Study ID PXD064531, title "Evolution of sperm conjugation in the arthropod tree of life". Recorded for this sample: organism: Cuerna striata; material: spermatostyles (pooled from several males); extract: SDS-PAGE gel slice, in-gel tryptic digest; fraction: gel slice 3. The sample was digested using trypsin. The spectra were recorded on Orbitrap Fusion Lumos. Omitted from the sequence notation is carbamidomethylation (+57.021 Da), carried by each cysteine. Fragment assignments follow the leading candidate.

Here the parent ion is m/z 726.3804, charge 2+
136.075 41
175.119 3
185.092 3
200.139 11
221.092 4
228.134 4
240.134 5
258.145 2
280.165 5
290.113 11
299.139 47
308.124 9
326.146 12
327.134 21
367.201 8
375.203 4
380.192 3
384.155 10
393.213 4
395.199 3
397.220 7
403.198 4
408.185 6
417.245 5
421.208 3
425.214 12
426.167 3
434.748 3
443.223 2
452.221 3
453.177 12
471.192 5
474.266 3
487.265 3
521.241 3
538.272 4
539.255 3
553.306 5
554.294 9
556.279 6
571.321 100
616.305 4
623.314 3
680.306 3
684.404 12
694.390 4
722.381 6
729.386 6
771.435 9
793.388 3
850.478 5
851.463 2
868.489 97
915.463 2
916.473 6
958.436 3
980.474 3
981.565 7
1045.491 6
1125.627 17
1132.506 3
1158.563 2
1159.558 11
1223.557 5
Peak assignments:
imm. Y: 136.075
internal PS: 185.092
internal YG: 221.092
internal GSL-H2O: 240.134
internal GSL: 258.145
internal YGS-H2O: 290.113
a2: 299.139
internal YGS: 308.124
internal PGGN: 326.146
b2: 327.134
b3: 384.155
y4: 417.245
internal YGSL: 421.208
internal PGGNV: 425.214
y9^2: 434.748
b4-H2O: 453.177
b4: 471.192
y5: 474.266
y6-NH3: 554.294
y6: 571.321
y7: 684.404
y8: 771.435
y9-H2O: 850.478
y9-NH3: 851.463
y9: 868.489
y10: 981.565
y12: 1125.627
Assignment: YYGSLPSLPGGNVK
Certainty: near certain, 99%
Calculated monoisotopic mass: 1450.7456 Da
Mass error: +0.4 ppm
Share of listed intensity explained: 74%
Bond coverage: 9 of 13
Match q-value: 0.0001
Observed mass: 1450.746 Da